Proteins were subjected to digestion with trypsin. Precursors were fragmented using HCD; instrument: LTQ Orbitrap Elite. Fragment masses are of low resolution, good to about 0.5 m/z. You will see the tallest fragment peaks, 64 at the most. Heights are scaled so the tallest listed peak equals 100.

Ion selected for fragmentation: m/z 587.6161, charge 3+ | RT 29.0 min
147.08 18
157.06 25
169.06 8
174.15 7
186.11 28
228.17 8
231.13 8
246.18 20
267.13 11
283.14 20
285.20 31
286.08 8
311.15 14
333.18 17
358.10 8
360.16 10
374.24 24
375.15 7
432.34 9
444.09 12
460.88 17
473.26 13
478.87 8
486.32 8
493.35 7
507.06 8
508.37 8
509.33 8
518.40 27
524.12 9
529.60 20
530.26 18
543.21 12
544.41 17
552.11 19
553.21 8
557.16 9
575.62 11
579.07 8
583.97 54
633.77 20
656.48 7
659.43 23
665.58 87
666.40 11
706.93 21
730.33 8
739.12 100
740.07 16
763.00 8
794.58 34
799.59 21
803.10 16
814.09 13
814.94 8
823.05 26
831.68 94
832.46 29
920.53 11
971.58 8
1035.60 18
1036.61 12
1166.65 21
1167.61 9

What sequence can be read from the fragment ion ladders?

The neutral mass is 1759.826 Da for the 3+ precursor at m/z 587.6161.

Here is the y series, read from the C-terminus and starting from water plus a proton (19.018):
y1 147.08: +128.06 = K/Q
y2 246.18: +99.10 = V
y3 374.24: +128.06 = K/Q
y4 473.26: +99.02 = V
y5 544.41: +71.15 = A
y6 659.43: +115.02 = D
y8 920.53: +261.10 = maybe F + N, or M(+15.99) + N; order not shown
y9 1035.60: +115.07 = D
y10 1166.65: +131.05 = M
Last y ion to whole peptide (MH+): 594.18 = residues left unassigned

b ladder as read from the N-terminus, with a proton (1.007) as the base:
b? 157.06: +156.05 = maybe R, or G + V; order not shown
b? 285.20: +128.14 = K/Q
b? 432.34: +147.14 = F

The complement of y 1166.65 lies 162.85 from b 432.34: Y

Sequence with mass gaps: {156.05}(K/Q)FYMD{261.10}DAV(K/Q)V(K/Q).

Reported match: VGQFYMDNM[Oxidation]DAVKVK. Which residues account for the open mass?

156.05 = VG (calculated 156.090)
261.10 = NM[Oxidation] (calculated 261.078)
Whole peptide: calculated 1759.827 Da, measured 1759.826.

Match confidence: confident, 99%
Fragment matches: y12(2+) (739.12), y14(2+) (831.68), y11(2+) (665.58), y10(2+) (583.97), b3 (285.20), y9(2+) (518.40), b2 (157.06), y3 (374.24), y6 (659.43), y10 (1166.65), y2 (246.18), y1 (147.08), y9 (1035.60), y8(2+) (460.88), y5 (544.41), y13(2+) (803.10), y4 (473.26), y9 M+1 (1036.61), y11(3+) (444.09), b3-18 (267.13), y8 (920.53), b4 (432.34), y10 M+1 (1167.61), y2-18 (228.17), y3 M+1 (375.15), y11-18(2+) (656.48)